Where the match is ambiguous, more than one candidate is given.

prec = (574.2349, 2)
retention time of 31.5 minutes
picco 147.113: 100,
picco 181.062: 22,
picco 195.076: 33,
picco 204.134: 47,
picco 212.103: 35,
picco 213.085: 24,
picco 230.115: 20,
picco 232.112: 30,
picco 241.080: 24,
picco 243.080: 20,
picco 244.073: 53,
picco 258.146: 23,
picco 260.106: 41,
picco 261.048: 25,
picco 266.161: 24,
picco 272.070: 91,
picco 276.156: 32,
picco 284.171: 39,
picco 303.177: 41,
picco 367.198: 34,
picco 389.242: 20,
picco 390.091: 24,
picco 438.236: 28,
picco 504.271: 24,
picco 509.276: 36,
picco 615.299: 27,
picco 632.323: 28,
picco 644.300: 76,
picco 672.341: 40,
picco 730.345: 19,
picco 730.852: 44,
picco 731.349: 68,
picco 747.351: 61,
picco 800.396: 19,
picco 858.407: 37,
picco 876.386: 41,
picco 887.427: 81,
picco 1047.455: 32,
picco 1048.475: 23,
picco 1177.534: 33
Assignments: {"147.113": "y1 +K", "276.156": "y2 +E", "389.242": "y3 +L", "504.271": "y4 +D", "632.323": "y5 +Q", "747.351": "y6 +D", "876.386": "y7 +E", "272.070": "b2 +(-17.03)-QC(+57.02)", "258.146": "y2-H2O", "615.299": "y5-NH3", "244.073": "a2"}
Call: (-17.03)-QC(+57.02)EDQDLEK, 90%
Precursor mass error: +4.6 ppm
Probably mixed in: VC(+57.02)SQYAAYGK (2+, m/z 573.77): y2 204.134, b2 260.106, y3 367.198, y4 438.236, y7 800.396, y8 887.427, y9 1047.455

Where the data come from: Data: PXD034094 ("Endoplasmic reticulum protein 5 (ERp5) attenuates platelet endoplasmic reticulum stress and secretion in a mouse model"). Species sampled: Mus musculus. Experimental condition: genotype: wild type; material: platelet releasate; treatment: thrombin 0.5 U/ml; time: 5 min; sex: male. Enzymatic digestion was performed using trypsin. The mass spectrometer used was Q Exactive HF, with HCD as the fragmentation method.